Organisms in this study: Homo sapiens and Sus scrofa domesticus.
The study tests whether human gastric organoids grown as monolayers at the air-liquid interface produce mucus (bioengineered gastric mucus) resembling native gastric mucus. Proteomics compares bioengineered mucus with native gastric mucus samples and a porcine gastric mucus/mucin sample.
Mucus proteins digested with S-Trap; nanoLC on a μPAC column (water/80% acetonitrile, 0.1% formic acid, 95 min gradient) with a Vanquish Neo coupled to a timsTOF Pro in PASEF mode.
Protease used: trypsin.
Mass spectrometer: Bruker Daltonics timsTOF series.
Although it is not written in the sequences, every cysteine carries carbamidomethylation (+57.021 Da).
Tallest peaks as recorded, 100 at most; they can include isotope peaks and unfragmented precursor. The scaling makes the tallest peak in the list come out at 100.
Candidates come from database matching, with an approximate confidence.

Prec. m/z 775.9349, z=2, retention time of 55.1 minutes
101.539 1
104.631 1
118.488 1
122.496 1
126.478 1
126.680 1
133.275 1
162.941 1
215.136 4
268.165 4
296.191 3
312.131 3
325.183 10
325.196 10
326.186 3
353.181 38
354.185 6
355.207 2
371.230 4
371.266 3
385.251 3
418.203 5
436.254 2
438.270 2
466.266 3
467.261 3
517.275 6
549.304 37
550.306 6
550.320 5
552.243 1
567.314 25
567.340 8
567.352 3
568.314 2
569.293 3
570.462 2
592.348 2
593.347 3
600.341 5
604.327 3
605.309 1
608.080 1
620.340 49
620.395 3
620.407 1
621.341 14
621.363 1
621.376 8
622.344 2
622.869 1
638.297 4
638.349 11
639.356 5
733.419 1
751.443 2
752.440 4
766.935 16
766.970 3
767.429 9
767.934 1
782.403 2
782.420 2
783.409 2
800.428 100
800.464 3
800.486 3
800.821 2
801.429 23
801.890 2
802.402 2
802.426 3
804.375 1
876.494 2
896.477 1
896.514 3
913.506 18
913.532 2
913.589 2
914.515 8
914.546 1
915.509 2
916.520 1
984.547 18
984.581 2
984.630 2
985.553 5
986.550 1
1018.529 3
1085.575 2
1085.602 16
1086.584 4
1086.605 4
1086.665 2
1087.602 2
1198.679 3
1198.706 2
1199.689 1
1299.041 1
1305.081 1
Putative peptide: VN(-17.03)GVLTALPVSVADGR
ID confidence: doubtful, 35%
Assignments: 418.203 -> y4, 517.275 -> y5, 800.428 -> y8, 913.506 -> y9, 984.547 -> y10, 1085.602 -> y11, 1198.679 -> y12, 353.181 -> b4, 466.266 -> b5, 567.314 -> b6, 638.349 -> b7, 751.443 -> b8, 782.420 -> y8-H2O, 783.409 -> y8-NH3, 896.477 -> y9-NH3, 549.304 -> b6-H2O, 620.340 -> b7-H2O, 733.419 -> b8-H2O, 438.270 -> a5, 766.935 -> precursor-H2O 2+, 371.230 -> int GVLT, 569.293 -> int PVSVAD, 354.185 -> b4 13C, 550.306 -> b6-H2O 13C, 568.314 -> b6 13C, 621.341 -> b7-H2O 13C, 622.344 -> b7-H2O 13C2, 639.356 -> b7 13C, 914.515 -> y9 13C, 985.553 -> y10 13C, 986.550 -> y10 13C2, 1086.605 -> y11 13C, 1087.602 -> y11 13C2, 1199.689 -> y12 13C